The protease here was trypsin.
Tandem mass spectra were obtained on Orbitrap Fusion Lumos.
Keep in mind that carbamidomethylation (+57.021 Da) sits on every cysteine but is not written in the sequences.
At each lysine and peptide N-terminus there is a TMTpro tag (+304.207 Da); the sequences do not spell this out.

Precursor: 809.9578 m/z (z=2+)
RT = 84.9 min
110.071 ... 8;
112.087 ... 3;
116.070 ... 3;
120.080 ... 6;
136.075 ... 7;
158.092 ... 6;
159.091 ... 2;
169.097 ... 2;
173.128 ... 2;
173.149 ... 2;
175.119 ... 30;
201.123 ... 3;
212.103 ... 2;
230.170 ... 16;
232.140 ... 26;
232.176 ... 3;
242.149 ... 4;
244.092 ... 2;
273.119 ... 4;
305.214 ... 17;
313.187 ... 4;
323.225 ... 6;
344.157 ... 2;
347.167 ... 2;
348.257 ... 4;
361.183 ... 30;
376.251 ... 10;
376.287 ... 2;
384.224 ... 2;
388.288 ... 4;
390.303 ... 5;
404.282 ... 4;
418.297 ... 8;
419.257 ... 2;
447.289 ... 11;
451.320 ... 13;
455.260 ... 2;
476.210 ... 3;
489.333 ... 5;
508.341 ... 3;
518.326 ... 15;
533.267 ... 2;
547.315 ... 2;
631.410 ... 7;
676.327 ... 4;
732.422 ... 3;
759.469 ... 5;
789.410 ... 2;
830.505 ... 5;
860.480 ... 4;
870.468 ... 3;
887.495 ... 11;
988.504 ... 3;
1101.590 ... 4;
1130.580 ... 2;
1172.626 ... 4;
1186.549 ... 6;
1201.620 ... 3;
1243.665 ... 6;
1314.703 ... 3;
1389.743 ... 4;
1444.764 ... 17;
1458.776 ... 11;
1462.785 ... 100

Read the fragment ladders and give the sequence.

The precursor ion at m/z 809.9578 carries charge 2+, so its neutral mass is 1617.901 Da.

Take water plus a proton (19.018) as the start and read the y series from the C-terminus:
y1 175.119: +156.101 = R
y? 361.183: +186.064 = a gap consistent with W, or A + D, or E + G
y? 476.210: +115.027 = D
y? 676.327: +200.117 = a gap consistent with L/I + S, or T + V
y? 789.410: +113.083 = L/I
y? 988.504: +199.094 = a gap consistent with A + Q
y? 1101.590: +113.086 = L/I
y? 1172.626: +71.036 = A
y? 1243.665: +71.039 = A
How far from the last y ion to MH+? 375.24 = A with the terminal +304.21

The b ladder begins at 1.007 (a proton) and is read from the N-terminus:
b1 376.251: +375.244 = A with the terminal +304.21
b2 447.289: +71.038 = A
b3 518.326: +71.037 = A
b4 631.410: +113.084 = L/I
b5 759.469: +128.059 = Q
b6 830.505: +71.036 = A

Together the steps give AAALQAL{200.117}D{186.064}R, with each open stretch written as its mass. L = Leu or Ile.

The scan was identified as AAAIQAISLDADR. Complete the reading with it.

200.117 Da is SL, whose residues add up to 200.116.
186.064 Da is AD, whose residues add up to 186.064.
The whole peptide comes to 1617.901 Da, against 1617.901 measured.

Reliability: 99%
Assignments: 175.12: y1; 361.18: y3; 305.21: whole tag; 518.33: b3; 447.29: b2; 376.25: b1; 631.41: b4; 1243.67: y12; 158.09: y1-NH3; 759.47: b5; 830.51: b6; 1172.63: y11; 676.33: y6; 1101.59: y10; 348.26: a1; 313.19: AIQ internal; 273.12: y2-NH3; 988.50: y9; 476.21: y4; 112.09: imm R-NH3; 344.16: y3-NH3; 384.22: AAIQ internal; 789.41: y7